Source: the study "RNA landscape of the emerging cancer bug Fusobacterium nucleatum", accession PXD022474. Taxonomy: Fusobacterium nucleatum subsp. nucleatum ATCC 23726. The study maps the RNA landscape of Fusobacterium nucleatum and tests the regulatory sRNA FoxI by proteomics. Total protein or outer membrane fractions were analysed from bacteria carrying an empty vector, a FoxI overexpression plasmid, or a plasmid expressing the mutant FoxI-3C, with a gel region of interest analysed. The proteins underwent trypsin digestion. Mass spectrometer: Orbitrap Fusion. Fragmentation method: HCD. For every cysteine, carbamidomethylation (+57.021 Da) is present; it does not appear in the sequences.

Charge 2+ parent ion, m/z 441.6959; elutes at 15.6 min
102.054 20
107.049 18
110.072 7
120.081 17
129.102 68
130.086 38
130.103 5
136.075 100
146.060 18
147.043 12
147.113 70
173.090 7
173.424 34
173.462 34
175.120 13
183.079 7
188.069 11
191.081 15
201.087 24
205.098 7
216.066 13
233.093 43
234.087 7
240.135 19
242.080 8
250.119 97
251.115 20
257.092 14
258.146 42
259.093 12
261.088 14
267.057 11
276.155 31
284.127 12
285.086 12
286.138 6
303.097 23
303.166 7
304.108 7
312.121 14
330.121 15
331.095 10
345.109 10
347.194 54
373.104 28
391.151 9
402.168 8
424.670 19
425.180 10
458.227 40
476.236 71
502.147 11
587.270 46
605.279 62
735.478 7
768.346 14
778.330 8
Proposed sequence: NYEEAEK
Assignment confidence: confident
Modifications: none
Chemical formula: C37H55N9O16
Theoretical neutral mass: 881.3767 Da
Mass error: +0.6 ppm
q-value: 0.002
Protein match: Tetratricopeptide repeat protein (HMPREF0397_0107, D5RA72)
Organism: Fusobacterium nucleatum
Measured neutral mass: 881.377 Da
Ion assignments: 147.113 [y1] | 276.155 [y2] | 347.194 [y3] | 476.236 [y4] | 605.279 [y5] | 768.346 [y6] | 129.102 [y1-H2O] | 130.086 [y1-NH3] | 258.146 [y2-H2O] | 458.227 [y4-H2O] | 587.270 [y5-H2O] | 261.088 [b2-NH3] | 250.119 [a2] | 183.079 [int EA-H2O] | 201.087 [int EA] | 259.093 [int EE] | 102.054 [immonium E] | 136.075 [immonium Y]